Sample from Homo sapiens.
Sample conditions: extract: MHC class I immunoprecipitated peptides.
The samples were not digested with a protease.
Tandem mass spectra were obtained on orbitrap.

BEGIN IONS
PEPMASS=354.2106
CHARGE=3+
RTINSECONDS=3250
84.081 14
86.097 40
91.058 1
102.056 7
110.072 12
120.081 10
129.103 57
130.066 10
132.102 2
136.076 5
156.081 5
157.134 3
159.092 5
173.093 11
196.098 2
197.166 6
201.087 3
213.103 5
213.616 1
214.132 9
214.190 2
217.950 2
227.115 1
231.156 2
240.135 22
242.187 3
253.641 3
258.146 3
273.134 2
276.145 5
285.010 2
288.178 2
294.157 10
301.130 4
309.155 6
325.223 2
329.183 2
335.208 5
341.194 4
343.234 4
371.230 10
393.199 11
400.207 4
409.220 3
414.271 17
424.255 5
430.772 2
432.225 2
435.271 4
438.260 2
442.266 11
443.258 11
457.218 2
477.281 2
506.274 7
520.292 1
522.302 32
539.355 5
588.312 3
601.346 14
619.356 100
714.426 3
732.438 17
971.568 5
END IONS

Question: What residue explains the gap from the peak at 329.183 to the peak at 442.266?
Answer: The gap comes to 113.083. The residue that fits is leucine or isoleucine (L/I), residue mass 113.084.

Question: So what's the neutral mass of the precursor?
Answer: Computed: 1059.610 Da. Method: (m/z − 1.00728) × 3.

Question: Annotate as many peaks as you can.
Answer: 132.102 [y1], 435.271 [y3], 522.302 [y4], 619.356 [y5], 732.438 [y6], 430.772 [y7^2], 201.087 [b2], 329.183 [b3], 442.266 [b4], 601.346 [y5-18], 714.426 [y6-18], 971.568 [y8-18], 424.255 [b4-18], 173.093 [a2], 414.271 [a4], 214.190 [internal KL-28], 240.135 [internal EK-18], 242.187 [internal KL], 258.146 [internal EK], 341.194 [internal PSR], 371.230 [internal EKL], 84.081 [immonium K-17], 86.097 [immonium L/I], 102.056 [immonium E], 120.081 [immonium F]

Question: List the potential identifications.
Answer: AEKLPSRFI 95%

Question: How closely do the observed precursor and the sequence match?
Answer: The deviation from the calculated m/z of 354.2098 is +2.2 ppm.